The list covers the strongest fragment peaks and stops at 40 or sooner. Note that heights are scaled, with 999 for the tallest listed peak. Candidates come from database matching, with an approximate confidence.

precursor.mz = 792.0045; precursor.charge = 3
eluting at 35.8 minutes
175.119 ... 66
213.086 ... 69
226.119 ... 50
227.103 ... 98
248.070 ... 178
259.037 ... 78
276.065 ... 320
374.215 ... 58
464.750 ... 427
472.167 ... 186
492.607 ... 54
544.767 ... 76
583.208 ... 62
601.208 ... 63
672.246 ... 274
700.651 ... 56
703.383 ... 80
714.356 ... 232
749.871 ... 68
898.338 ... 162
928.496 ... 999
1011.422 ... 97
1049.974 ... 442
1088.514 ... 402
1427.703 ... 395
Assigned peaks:
m/z 175.12: y1
m/z 213.09: internal PD
m/z 226.12: internal PQ
m/z 227.10: internal PE
m/z 248.07: a2
m/z 276.07: b2
m/z 374.22: y3
m/z 464.75: y7^2
m/z 472.17: internal PDGSD
m/z 544.77: y8^2
m/z 601.21: internal PDGSDE
m/z 703.38: y5
m/z 714.36: y11^2
m/z 749.87: y12^2
m/z 928.50: y7
m/z 1049.97: y18^2
m/z 1088.51: y8
m/z 1427.70: y11
Interpretation: DC(cam)PDGSDEAPEIC(cam)PQSK(gg)AQR
Confidence: probable, 90%
Monoisotopic mass: 2372.9961 Da
Precursor mass error: -1.9 ppm
Matched intensity: 84%
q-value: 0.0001
Protein match: Prolow-density lipoprotein receptor-related protein 1 (Lrp1, Q91ZX7)
Location: 53-72
Residues whose order the peaks leave open: D1-C2, P3-E8, P10-I12, P14-Q15, S16-K17, A18-Q19

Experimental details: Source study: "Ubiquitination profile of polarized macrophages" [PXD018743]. Sample: Mus musculus. Urea lysis, DTT reduction, iodoacetamide alkylation, trypsin digestion, C18 desalting, K-ε-GG antibody enrichment (PTMScan); nanoLC on 30 cm C18 column, Q Exactive Plus data-dependent top 10, positive mode. Sample conditions: material: macrophages; treatment: vehicle (PBS); extract: K-ε-GG ubiquitin remnant peptide enrichment. Proteins were subjected to digestion with trypsin. Acquired with HCD fragmentation.